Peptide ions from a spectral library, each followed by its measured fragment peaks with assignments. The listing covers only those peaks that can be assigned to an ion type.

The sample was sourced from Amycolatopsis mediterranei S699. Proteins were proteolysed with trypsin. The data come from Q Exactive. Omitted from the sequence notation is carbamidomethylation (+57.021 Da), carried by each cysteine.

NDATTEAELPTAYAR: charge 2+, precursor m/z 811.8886
175.120 ... 0.05 <y1+>
202.083 ... 0.04 <a2+>
230.076 ... 0.52 <b2+>
246.156 ... 0.07 <y2+>
284.087 ... 0.06 <b3-NH3+>
301.114 ... 0.38 <b3+>
384.150 ... 0.07 <b4-H2O+>
402.163 ... 0.15 <b4+>
409.219 ... 0.04 <y3+>
614.244 ... 0.05 <b6-H2O+>
678.357 ... 1.00 <y6+>
791.441 ... 0.40 <y7+>
920.486 ... 0.40 <y8+>
991.521 ... 0.60 <y9+>
1120.566 ... 0.30 <y10+>
1221.613 ... 0.57 <y11+>
1322.661 ... 0.38 <y12+>
1393.690 ... 0.04 <y13+>
How sure: 0.99

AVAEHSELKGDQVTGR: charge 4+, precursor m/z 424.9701
143.118 ... 1.00 <a2+>
171.113 ... 0.23 <b2+>
175.118 ... 0.17 <y1+>
217.081 ... 0.08 <int SE>
225.097 ... 0.07 <int HS>
232.140 ... 0.10 <y2+>
333.187 ... 0.33 <y3+>
338.143 ... 0.13 <int AEH>
430.733 ... 0.11 <y8++>
432.257 ... 0.23 <y4+>
442.896 ... 0.32 <y12+++>
487.271 ... 0.10 <y9++>
509.589 ... 0.20 <y14+++>
543.287 ... 0.09 <y5-NH3+>
560.314 ... 0.22 <y5+>
595.312 ... 0.31 <y11++>
654.832 ... 0.09 <y12-H2O++>
663.842 ... 0.18 <y12++>
675.340 ... 0.09 <y6+>
732.361 ... 0.37 <y7+>
860.451 ... 0.07 <y8+>
How sure: 0.99

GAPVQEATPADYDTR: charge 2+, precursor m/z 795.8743
169.133 ... 0.49 <int PV-CO>
175.119 ... 0.04 <y1+>
197.129 ... 0.19 <int PV>
226.118 ... 0.24 <b3+>
258.109 ... 0.10 <int QE>
276.166 ... 0.60 <y2+>
297.192 ... 0.14 <a4+>
325.186 ... 0.53 <b4+>
329.146 ... 0.06 <int QEA>
419.191 ... 0.03 <y7++>
453.245 ... 0.07 <b5+>
454.229 ... 0.17 <int PVQE>
525.266 ... 0.13 <int PVQEA>
554.255 ... 0.20 <y4+>
582.286 ... 0.06 <b6+>
626.316 ... 0.08 <int PVQEAT>
722.840 ... 0.05 <y13-H2O++>
723.340 ... 0.07 <y13-H2O++ iso1>
731.837 ... 0.11 <y13++>
837.373 ... 1.00 <y7+>
938.418 ... 0.39 <y8+>
1009.457 ... 0.48 <y9+>
1138.498 ... 0.39 <y10+>
1248.542 ... 0.06 <y11-H2O+>
1249.536 ... 0.17 <y11-NH3+>
1266.556 ... 0.31 <y11+>
How sure: 0.99